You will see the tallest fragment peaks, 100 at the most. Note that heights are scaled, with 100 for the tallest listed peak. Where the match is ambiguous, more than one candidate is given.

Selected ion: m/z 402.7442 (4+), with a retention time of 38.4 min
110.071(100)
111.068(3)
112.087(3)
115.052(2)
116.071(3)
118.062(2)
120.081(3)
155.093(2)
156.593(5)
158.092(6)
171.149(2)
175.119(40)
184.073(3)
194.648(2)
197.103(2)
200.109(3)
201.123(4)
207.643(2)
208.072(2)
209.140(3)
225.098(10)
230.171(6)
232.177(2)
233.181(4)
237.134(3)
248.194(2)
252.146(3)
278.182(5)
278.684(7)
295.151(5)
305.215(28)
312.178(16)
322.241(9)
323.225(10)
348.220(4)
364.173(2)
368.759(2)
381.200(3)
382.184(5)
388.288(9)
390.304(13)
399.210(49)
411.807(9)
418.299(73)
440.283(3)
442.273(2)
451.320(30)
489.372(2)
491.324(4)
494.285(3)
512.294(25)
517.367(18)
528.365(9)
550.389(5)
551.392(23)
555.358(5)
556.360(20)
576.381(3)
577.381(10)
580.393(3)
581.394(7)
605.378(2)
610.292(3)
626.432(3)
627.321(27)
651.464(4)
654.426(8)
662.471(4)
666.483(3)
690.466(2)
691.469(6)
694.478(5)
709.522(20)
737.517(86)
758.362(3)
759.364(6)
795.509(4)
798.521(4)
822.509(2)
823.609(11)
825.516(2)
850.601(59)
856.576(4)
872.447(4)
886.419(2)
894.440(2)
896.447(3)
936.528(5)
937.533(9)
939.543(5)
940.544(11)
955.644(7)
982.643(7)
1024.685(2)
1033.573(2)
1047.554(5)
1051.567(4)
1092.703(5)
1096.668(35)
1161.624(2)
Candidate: [TMTpro]-K[TMTpro]LMDLSHR
Conf.: secure
Molecular formula: C58[13C]14H124N16[15N]4O18S
Theoretical neutral mass: 1606.9474 Da
Intensity explained: 53%
Cleavages seen: 7 of 7
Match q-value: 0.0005
Species: Rattus norvegicus
Fragment matches: imm H = 110.071, imm R-NH3 = 112.087, y2^2+ = 156.593, y1-NH3 = 158.092, y1 = 175.119, internal SH-CO = 197.103, y3^2+ = 200.109, internal LS = 201.123, internal SH = 225.098, y2-NH3 = 295.151, whole tag = 305.215, y2 = 312.178, y3-H2O = 381.200, y3-NH3 = 382.184, y3 = 399.210, b3^2+ = 491.324, y4-H2O = 494.285, y4 = 512.294, b5^2+ = 605.378, y5-NH3 = 610.292, y5 = 627.321, a1 = 709.522, b1 = 737.517, y6 = 758.362, b2 = 850.601, b4 = 1096.668

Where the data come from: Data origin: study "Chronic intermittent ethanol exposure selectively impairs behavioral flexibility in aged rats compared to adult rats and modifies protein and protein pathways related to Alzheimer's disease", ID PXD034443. The sample derives from Rattus norvegicus. Recorded for this sample: material: hippocampus; time: aged (70 weeks old at start); tmt mix: ethanol gavage and water gavage rats; fraction: 5. The protein sample was treated with trypsin for digestion. Measurements were performed with Q Exactive HF as the instrument.